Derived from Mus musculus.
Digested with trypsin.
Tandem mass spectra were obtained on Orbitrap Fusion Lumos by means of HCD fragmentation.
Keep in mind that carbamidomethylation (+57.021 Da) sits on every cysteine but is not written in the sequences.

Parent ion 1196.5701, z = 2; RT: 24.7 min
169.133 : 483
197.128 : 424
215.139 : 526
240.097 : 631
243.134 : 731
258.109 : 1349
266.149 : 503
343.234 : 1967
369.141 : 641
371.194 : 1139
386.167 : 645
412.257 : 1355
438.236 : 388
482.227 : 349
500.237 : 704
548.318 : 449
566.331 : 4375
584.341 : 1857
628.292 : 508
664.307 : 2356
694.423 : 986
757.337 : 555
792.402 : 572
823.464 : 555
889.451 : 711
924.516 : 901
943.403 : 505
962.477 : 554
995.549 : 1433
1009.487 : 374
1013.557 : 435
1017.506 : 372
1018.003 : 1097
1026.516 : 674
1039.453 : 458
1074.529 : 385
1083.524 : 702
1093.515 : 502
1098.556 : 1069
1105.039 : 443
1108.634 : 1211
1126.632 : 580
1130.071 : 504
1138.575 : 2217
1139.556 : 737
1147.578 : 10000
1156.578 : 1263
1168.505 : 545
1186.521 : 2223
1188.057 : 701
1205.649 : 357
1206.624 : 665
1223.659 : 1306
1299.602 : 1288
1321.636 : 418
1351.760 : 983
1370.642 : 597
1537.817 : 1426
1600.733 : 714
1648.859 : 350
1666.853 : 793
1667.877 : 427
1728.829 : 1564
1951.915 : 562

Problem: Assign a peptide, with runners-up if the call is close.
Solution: LEQEQEGEKDIATEKPGS[Phospho]PVK - 0.99

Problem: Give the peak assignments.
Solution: 1147.578 parent-H3PO4(2+); 566.331 y6-H3PO4; 664.307 y6; 1186.521 b10; 343.234 y3; 1728.829 b15; 995.549 y10-H3PO4; 1537.817 y15-H3PO4; 412.257 y4-H3PO4; 258.109 EQ internal; 1223.659 y12-H3PO4; 1299.602 b11; 1108.634 y11-H3PO4; 371.194 b3; 694.423 y7-H3PO4; 1351.760 y13-H3PO4; 924.516 y9-H3PO4; 1666.853 y16-H3PO4; 243.134 b2; 1600.733 b14; 500.237 b4; 1188.057 parent-NH3(2+); 1026.516 y19-H3PO4(2+); 1206.624 y11; 386.167 QEQ internal; 240.097 EQ-H2O internal; 1370.642 b12; 792.402 y7; 1951.915 b18-H3PO4; 757.337 b6; 823.464 y8-H3PO4; 962.477 y18-H3PO4(2+); 1168.505 b10-H2O; 215.139 a2; 628.292 b5; 943.403 b8; 169.133 PV-CO internal; 197.128 PV internal; 1321.636 y12; 1074.529 b20-H3PO4(2+); 482.227 b4-H2O